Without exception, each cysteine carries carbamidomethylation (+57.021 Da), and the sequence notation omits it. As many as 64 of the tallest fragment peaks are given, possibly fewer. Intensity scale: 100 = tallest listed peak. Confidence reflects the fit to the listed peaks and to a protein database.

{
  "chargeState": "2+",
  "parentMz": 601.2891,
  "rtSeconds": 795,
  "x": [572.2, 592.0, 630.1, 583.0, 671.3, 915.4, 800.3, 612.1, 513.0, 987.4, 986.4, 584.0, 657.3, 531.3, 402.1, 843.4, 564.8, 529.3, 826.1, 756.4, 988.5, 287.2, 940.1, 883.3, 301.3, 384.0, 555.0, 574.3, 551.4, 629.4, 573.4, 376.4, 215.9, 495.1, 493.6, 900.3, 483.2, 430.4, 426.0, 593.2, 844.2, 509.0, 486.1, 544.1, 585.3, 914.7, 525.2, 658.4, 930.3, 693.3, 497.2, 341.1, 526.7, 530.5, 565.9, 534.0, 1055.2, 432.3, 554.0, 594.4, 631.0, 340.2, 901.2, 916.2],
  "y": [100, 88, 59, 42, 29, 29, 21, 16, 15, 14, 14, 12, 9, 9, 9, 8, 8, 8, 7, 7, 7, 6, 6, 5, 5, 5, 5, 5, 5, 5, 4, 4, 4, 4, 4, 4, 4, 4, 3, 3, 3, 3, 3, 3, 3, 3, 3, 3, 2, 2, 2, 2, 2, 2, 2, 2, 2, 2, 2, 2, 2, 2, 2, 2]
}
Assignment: SGAADEVPVNDK
Estimated probability: 99%
Modified residues: none
Formula: C49H80N14O21
Precursor mass error: +1.2 ppm
Matched intensity: 63%
Source protein: Carbamoyl phosphate synthase large chain (carB, B2UPH5)
Position in protein: 541-552
Termini: one end was not made by the enzyme
Stretches of unproven order: S1-G2, P8-K12
Ion assignments: {"572.2": "y5", "592.0": "p-H2O++", "630.1": "b7", "671.3": "y6", "915.4": "y8", "800.3": "y7", "612.1": "b7-H2O", "513.0": "b6-H2O", "986.4": "y9", "531.3": "b6", "402.1": "b5", "529.3": "y10++", "287.2": "b4", "215.9": "b3", "631.0": "b7 13C", "916.2": "y8 13C"}

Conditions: In terms of species, the sample is from Akkermansia muciniphila ATCC BAA-835. Conditions of this sample: strain: Muc T (ATCC BAA-835); material: cells; genotype: wild type; medium: basal medium with 0.5% purified mucin; time: 15 h. Cleavage enzyme: trypsin. The measurements used LTQ Orbitrap as the mass spectrometer and CID for fragmentation. Low-resolution MS/MS; allow 0.5 m/z on fragment masses.